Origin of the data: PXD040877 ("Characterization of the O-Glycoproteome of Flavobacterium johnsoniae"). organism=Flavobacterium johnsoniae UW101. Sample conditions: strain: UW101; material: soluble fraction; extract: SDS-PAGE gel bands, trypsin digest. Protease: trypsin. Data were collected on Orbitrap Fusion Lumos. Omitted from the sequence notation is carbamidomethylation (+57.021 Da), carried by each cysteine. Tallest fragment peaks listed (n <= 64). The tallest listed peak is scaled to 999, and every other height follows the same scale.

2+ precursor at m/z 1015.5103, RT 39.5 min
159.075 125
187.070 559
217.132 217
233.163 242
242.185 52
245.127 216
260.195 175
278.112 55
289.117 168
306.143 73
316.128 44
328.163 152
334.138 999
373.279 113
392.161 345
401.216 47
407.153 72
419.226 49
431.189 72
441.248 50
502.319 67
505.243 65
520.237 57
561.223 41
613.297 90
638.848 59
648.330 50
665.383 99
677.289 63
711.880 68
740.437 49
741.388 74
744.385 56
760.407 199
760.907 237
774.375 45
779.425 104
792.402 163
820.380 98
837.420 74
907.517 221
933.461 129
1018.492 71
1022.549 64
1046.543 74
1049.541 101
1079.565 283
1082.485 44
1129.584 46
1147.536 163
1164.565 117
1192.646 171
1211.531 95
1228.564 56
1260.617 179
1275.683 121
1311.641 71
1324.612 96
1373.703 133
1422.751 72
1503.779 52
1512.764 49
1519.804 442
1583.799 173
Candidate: GEFLPFM[Oxidation]IGDKNYELLK (50%) or GEFIPFM[Oxidation]IGDKNYELLK (50%)
The I/L forms fit the peaks equally well.
Explained peaks under the best match:
334.14,b3+
187.07,b2+
1519.80,y13-CH4SO+
392.16,internal-PFM[Oxidation]
1079.57,y9+
760.91,y13-CH4SO++ iso1
907.52,y7+
217.13,internal-PF-CO
245.13,internal-PF
760.41,y13-CH4SO++
260.20,y2+
1583.80,y13+
1192.65,y10+
792.40,y13++
159.08,a2+
1275.68,y11-CH4SO+
373.28,y3+
779.43,y6+
665.38,y5+
306.14,a3+
1422.75,y12-CH4SO+
407.15,internal-NYE
502.32,y4+
505.24,internal-LPFM[Oxidation]
1022.55,y8+
677.29,internal-PFM[Oxidation]IGD
520.24,internal-NYEL
278.11,internal-NY
242.19,y2-H2O+
774.38,b7-CH4SO+
316.13,b3-H2O+